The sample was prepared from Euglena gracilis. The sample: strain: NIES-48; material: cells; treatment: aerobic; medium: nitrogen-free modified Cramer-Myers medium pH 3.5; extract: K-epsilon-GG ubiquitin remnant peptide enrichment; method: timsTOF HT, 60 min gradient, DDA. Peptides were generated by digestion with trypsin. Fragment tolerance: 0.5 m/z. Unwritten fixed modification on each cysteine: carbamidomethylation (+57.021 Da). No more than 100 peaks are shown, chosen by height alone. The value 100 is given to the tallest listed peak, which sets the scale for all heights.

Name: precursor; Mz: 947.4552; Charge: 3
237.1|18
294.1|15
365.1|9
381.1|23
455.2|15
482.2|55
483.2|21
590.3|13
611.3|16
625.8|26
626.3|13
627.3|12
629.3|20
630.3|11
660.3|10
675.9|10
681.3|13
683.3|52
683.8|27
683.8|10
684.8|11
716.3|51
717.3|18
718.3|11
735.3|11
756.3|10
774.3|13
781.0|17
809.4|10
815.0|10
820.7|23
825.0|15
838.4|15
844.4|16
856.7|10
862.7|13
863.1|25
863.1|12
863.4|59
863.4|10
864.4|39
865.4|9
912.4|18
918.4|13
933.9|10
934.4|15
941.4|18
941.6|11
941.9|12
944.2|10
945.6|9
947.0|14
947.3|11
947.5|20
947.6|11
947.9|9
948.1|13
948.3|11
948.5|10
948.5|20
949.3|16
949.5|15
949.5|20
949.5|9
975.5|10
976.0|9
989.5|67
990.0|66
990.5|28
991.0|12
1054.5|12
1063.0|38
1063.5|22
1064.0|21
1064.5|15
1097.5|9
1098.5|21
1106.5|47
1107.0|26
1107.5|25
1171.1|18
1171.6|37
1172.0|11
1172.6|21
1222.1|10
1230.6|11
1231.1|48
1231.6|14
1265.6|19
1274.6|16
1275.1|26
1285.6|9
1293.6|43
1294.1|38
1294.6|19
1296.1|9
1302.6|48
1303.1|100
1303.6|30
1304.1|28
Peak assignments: y(2) = 237.1, y(3) = 294.1, y(4) = 381.1, y(5) = 482.2, y(5) iso1 = 483.2, b(11)^2+ = 590.3, y(6)-H2O = 611.3, b(12)^2+ = 625.8, y(6) = 629.3, y(6) iso1 = 630.3, b(7) = 681.3, b(13)^2+ = 683.3, y(7) = 716.3, y(7) iso1 = 717.3, y(8) = 863.4, b(9)-NH3 = 912.4, prec-H2O^3+ = 941.6, b(19)^2+ = 989.5, b(20)^2+ = 1063.0, b(21)^2+ = 1106.5, b(23)^2+ = 1230.6, b(25)-H2O^2+ = 1293.6, b(25)^2+ = 1302.6
Proposed peptide: AGPVENLTFHLADPSSNNIFSFTSGFA
Estimated probability: 0.99
Mods: none | Monoisotopic mass: 2839.3453 Da | Mass error: -0.5 ppm | Explained intensity: 33% | Bond coverage: 11 of 26